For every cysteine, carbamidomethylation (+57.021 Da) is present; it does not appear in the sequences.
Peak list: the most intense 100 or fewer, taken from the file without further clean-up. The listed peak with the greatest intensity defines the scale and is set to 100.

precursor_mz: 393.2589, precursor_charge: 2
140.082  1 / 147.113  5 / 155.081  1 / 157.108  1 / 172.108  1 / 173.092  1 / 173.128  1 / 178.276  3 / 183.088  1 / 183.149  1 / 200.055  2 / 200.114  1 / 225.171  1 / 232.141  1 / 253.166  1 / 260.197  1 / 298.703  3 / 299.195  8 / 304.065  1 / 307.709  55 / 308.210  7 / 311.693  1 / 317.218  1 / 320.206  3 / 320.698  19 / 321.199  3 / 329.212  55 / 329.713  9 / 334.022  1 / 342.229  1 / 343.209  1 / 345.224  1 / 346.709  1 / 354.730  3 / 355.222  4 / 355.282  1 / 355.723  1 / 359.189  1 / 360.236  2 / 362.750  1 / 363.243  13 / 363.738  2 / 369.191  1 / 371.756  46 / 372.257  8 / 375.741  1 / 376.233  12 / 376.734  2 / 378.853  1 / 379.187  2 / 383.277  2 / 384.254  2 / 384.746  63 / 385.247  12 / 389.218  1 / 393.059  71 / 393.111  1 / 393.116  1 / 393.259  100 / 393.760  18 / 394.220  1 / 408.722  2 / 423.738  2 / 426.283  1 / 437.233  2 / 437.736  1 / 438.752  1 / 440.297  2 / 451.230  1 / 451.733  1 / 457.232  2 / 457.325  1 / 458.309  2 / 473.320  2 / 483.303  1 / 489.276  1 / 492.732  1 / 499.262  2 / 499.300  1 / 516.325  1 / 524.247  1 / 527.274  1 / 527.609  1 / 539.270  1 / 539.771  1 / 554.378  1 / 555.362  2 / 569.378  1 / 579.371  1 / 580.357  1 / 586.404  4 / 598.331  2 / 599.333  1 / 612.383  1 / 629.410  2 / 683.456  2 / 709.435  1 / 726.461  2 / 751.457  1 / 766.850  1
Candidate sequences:
#1 RIVGGKR (0.95)
Elemental formula: C33H64N14O8 | Precursor mass error: +0.1 ppm | Explained intensity: 34% | Backbone bonds with an ion: 4 of 6 | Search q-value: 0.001 | Protein match: Complement factor I (CFI, P05156) | Residues: 339-345 | Precursor neutral mass: 784.503 Da
Ion assignments: 157.11 (y1-H2O) | 253.17 (b2-NH3) | 343.21 (y3-NH3) | 360.24 (y3) | 384.25 (precursor-H2O²⁺) | 384.75 (precursor-NH3²⁺) | 385.25 (precursor-NH3²⁺ iso1) | 393.26 (precursor²⁺) | 393.76 (precursor²⁺ iso1) | 426.28 (b4) | 483.30 (b5) | 499.30 (y5-NH3) | 516.33 (y5) | 612.38 (y6-NH3) | 629.41 (y6)

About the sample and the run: Species in the dataset: Homo sapiens and Mus musculus. The sample: genotype: JMJD5 catalytically dead mutant. Protease used: trypsin. These are HCD spectra acquired on Orbitrap Fusion Lumos.